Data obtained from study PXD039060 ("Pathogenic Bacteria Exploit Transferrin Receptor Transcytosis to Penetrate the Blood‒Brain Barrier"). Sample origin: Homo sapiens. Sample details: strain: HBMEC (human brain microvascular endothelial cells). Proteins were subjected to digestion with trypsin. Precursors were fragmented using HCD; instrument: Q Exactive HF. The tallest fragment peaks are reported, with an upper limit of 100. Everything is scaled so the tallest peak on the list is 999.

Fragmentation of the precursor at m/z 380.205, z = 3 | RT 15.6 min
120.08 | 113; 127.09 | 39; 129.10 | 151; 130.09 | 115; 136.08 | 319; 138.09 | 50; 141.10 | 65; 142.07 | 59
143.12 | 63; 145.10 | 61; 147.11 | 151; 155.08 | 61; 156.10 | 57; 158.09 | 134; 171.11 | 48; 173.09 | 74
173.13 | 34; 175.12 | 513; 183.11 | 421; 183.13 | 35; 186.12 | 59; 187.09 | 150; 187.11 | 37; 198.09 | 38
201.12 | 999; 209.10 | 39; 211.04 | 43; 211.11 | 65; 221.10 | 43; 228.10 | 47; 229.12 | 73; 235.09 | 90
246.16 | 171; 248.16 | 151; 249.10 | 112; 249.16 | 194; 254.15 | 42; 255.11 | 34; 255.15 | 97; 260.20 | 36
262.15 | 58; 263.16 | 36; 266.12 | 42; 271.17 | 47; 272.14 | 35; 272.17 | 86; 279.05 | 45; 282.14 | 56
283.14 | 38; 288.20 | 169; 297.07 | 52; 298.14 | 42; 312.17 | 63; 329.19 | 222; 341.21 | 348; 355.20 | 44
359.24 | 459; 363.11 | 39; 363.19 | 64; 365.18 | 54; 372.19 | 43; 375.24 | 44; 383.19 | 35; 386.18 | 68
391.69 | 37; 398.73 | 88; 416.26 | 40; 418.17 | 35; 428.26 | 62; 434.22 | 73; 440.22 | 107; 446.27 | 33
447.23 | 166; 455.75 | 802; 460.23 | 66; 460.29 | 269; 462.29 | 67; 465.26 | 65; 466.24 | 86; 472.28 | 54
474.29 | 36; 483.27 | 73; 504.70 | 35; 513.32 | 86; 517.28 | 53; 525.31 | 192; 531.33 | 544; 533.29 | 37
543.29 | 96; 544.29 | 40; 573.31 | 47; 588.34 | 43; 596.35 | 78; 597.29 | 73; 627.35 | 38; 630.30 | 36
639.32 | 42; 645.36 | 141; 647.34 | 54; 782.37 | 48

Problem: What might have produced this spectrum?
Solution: DLNDRPVGPR
Confidence in the match: high

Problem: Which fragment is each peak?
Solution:
ion	m/z
y1-NH3	158.09
y1	175.12
a2	201.12
b2-H2O	211.11
b2	229.12
y2-NH3	255.15
y5^2	263.16
y2	272.17
y3-NH3	312.17
y3	329.19
y6^2	341.21
NDR internal	386.18
y7^2	398.73
y4	428.26
b8^2	434.22
y8-NH3^2	447.23
y8^2	455.75
y5	525.31